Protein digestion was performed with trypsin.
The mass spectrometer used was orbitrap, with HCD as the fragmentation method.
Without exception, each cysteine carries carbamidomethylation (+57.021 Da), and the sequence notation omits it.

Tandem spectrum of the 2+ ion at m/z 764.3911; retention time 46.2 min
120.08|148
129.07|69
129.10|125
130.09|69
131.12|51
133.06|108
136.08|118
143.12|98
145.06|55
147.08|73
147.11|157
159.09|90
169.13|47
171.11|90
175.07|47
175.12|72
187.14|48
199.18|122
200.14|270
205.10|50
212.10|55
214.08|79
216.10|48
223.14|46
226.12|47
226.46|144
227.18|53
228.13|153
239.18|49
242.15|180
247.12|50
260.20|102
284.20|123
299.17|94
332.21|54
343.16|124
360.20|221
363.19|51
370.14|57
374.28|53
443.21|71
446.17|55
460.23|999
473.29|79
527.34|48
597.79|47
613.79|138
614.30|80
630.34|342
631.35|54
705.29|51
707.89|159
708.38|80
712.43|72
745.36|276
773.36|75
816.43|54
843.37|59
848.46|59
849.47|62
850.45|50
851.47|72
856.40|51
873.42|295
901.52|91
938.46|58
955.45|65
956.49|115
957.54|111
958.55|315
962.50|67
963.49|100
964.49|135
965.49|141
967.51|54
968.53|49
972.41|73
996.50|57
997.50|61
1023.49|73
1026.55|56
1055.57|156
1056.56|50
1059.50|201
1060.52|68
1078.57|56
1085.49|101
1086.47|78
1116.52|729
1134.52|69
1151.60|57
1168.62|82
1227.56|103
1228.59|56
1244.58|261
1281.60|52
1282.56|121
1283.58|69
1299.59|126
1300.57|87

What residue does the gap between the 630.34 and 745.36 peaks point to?
The spacing comes out at 115.02. That corresponds to aspartate (D), residue mass 115.03.

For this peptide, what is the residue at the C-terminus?
R, arginine.

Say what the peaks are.
175.12 is y1, 363.19 is y3, 460.23 is y4, 630.34 is y6, 745.36 is y7, 873.42 is y8, 1059.50 is y9, 1116.52 is y10, 1244.58 is y11, 171.11 is b2, 284.20 is b3, 443.21 is y4-NH3, 856.40 is y8-NH3, 1227.56 is y11-NH3, 613.79 is y11-H2O++, 143.12 is a2, 159.09 is imm. W

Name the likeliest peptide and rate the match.
GLIQGWQDGIPGMR
How sure: 99%

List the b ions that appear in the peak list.
b2 and b3.

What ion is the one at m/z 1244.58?
At m/z 1244.58: y11, corresponding to the last 11 residues (QGWQDGIPGMR), charge 1+.